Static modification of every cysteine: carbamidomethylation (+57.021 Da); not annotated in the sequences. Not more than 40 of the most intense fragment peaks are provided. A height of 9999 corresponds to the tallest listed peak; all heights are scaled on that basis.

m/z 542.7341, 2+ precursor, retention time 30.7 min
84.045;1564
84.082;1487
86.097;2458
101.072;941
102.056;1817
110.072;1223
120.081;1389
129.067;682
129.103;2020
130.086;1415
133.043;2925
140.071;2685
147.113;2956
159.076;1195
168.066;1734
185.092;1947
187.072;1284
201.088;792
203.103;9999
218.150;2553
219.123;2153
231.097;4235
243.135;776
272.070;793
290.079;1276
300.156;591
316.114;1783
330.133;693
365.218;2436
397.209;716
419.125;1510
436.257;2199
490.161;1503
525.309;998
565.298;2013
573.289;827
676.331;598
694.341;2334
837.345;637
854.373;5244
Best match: TECEEAFAK
Assignment confidence: 0.99
Mods: only the fixed ones
Elemental formula: C45H69N11O18S
Intensity explained: 70%
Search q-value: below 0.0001
Observed mass: 1083.454 Da
Annotation: 203.103 [a2], 854.373 [y7], 231.097 [b2], 147.113 [y1], 133.043 [Imm-C(cam)], 218.150 [y2], 365.218 [y3], 694.341 [y6], 436.257 [y4], 129.103 [y1-H2O], 565.298 [y5], 102.056 [Imm-E], 84.045 [Imm-E-H2O], 419.125 [int(ECE)], 490.161 [int(CEEA)], 84.082 [Imm-K-NH3], 130.086 [y1-NH3], 120.081 [Imm-F], 290.079 [int(EC)], 272.070 [int(EC-H2O)], 201.088 [int(EA)], 837.345 [y7-NH3], 676.331 [y6-H2O]

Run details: Taxon: Drosophila melanogaster. Sample conditions: material: flight muscle. For digestion, trypsin was used. Spectra from Q Exactive HF, fragmentation method HCD.